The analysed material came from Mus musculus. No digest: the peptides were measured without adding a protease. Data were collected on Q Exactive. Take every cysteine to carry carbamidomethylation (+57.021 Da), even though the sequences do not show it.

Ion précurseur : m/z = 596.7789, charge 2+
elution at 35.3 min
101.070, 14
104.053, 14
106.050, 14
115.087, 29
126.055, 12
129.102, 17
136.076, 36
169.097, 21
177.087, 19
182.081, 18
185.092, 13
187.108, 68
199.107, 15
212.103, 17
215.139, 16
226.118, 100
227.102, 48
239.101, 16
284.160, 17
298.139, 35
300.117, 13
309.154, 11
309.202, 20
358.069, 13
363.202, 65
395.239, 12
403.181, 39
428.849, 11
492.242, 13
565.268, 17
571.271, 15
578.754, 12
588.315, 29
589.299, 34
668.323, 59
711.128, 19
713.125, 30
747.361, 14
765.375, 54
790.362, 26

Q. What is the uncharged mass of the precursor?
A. By the relation M = (m/z − 1.00728) × 2, M is 1191.543 Da.

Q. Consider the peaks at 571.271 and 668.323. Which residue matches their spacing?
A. Observed 97.052, residue mass 97.053, matched to proline (P).

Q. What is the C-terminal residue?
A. Serine [S].

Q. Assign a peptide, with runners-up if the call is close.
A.
1) SDPQPPPAPEAS [0.99]

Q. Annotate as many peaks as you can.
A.
  363.202 internal PPPA
  668.323 y7
  765.375 y8
  403.181 y4
  298.139 internal APE
  589.299 internal PPPAPE
  588.315 internal PQPPPA
  790.362 b8
  177.087 y2
  571.271 y6
  747.361 y8-H2O
  106.050 y1
  101.070 imm(Q)
  300.117 b3
  492.242 internal PPAPE

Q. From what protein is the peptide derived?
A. Synaptic vesicle membrane protein VAT-1 homolog (Vat1, Q62465), residues 42 to 53.

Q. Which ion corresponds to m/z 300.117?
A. The peak at m/z 300.117 belongs to b3, i.e. the first 3 residues (SDP), charge 1+.

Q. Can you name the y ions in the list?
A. y1, y2, y4, y6, y7 and y8.